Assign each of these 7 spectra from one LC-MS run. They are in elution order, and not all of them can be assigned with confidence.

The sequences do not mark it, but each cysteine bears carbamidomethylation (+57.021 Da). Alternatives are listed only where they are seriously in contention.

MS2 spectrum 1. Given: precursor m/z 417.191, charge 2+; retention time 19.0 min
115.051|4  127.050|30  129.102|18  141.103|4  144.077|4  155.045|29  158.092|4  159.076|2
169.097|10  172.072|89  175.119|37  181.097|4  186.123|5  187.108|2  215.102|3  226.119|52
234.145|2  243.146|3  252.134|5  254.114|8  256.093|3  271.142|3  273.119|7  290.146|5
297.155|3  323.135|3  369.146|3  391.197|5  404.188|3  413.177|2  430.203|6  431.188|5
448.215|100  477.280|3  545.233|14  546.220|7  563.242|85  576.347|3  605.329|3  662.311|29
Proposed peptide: GNVDGTDR
P(correct): 0.99
Marked peaks: y4 (448.215); b2 (172.072); y5 (563.242); y1 (175.119); b2-NH3 (155.045); y6 (662.311); y5-H2O (545.233); b3-NH3 (254.114); y2-NH3 (273.119); y5-NH3 (546.220); y4-H2O (430.203); y3 (391.197); y4-NH3 (431.188); y2 (290.146); y1-NH3 (158.092); a2 (144.077); a3 (243.146); b3 (271.142); int. VD (215.102); int. VD-CO (187.108); int. GT (159.076)

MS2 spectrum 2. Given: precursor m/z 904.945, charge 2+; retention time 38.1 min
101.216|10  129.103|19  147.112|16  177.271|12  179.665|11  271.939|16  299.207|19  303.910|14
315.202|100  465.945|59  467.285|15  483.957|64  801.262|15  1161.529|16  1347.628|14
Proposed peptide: GKLYWSDQGTDSGVPAK
P(correct): 0.90
Marked peaks: y3 (315.202); y1-H2O (129.103); b3 (299.207); y1 (147.112); y12 (1161.529); y13 (1347.628)

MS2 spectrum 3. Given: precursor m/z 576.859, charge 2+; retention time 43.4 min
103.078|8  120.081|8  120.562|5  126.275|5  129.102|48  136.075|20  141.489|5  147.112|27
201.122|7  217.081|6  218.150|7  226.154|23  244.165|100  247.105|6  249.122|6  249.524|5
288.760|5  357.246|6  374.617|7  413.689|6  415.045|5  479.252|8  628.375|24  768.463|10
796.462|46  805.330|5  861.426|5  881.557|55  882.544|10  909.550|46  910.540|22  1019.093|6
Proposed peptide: RTGSLLPALPK
P(correct): 0.90
Marked peaks: y2 (244.165); a9 (881.557); y1-H2O (129.102); b9 (909.550); b8 (796.462); y1 (147.112); b6 (628.375); y2-H2O (226.154); int. SL (201.122); y3 (357.246)

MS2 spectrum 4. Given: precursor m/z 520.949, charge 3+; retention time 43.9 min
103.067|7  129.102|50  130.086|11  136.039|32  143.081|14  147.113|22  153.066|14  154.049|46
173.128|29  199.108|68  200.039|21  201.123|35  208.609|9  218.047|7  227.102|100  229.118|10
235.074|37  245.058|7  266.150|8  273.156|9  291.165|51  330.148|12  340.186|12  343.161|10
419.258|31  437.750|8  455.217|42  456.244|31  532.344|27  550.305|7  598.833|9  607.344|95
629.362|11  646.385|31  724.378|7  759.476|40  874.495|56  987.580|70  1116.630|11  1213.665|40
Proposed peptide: ISM[+15.9949]PEIDLNLKGSK
P(correct): 0.99
Marked peaks: int. PE (227.102); y11^2+ (607.344); y9 (987.580); int. PE-CO (199.108); y8 (874.495); y3 (291.165); y1-H2O (129.102); y7 (759.476); y11 (1213.665); int. SM[+15.9949] (235.074); b2 (201.123); y6 (646.385); y4 (419.258); int. IDLN (456.244); a2 (173.128); y5 (532.344); y1 (147.113); int. PEI (340.186); b3-H2O (330.148); y6-NH3 (629.362); y1-NH3 (130.086); y10 (1116.630); int. ID (229.118); int. DLN (343.161); y11-NH3^2+ (598.833); y3-H2O (273.156); y8^2+ (437.750); y10-NH3^2+ (550.305); y13^2+ (724.378)

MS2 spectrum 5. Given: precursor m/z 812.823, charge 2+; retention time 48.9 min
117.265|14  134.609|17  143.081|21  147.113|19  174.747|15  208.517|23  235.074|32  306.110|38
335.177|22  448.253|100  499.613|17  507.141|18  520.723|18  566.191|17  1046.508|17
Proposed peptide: SM[+15.9949]AMSEDFVM[+15.9949]EMGK
P(correct): 0.50
Not ruled out: SM[+15.9949]AM[+15.9949]SEDFVMEMGK, probability 0.30; SM[+15.9949]AMSEDFVMEM[+15.9949]GK, probability 0.05
Marked peaks, taking the likeliest candidate: b3 (306.110); b2 (235.074); y3 (335.177); y1 (147.113)

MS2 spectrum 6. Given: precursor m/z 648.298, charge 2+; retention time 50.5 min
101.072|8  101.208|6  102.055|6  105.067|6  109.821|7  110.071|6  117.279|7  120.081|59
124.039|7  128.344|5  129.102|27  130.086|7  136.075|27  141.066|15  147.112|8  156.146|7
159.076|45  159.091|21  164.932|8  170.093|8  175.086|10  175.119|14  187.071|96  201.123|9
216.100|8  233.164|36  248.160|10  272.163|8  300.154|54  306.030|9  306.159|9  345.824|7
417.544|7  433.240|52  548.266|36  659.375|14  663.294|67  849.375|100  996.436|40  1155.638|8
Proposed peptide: GELFWDDGQTK
P(correct): 0.95
Marked peaks: y7 (849.375); b2 (187.071); y6 (663.294); F immonium (120.081); b3 (300.154); y4 (433.240); a2 (159.076); y8 (996.436); y5 (548.266); y1-H2O (129.102); W immonium (159.091); y2 (248.160); a3 (272.163); Q immonium (101.072); y1 (147.112); y1-NH3 (130.086); E immonium (102.055)

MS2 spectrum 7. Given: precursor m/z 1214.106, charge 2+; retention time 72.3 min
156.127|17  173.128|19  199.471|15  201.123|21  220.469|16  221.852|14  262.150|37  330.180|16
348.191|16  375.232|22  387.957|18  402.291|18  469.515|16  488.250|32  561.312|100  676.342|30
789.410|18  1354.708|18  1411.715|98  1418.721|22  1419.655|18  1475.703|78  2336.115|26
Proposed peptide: TVFASISM[+15.9949]VGPSM[+15.9949]NLALDWISR
P(correct): 0.90
Marked peaks: y4 (561.312); y13 (1475.703); y2 (262.150); b5-H2O (488.250); y5 (676.342); y12 (1418.721); y3 (375.232); b2 (201.123); a2 (173.128); y12-CH4SO (1354.708); y6 (789.410); b3-H2O (330.180); b3 (348.191)

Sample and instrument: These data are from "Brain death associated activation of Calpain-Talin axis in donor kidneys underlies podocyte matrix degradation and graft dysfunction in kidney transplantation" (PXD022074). Source organism: Homo sapiens. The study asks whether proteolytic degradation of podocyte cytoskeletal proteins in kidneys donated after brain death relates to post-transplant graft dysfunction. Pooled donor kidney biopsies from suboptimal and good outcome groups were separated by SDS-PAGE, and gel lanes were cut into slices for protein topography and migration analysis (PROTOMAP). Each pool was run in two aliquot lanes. Conditions of this sample: run type: fraction series; material: kidney cortex biopsy, pooled; fraction: gel slice 01. Proteolysis was carried out with trypsin. Spectra from Q Exactive HF.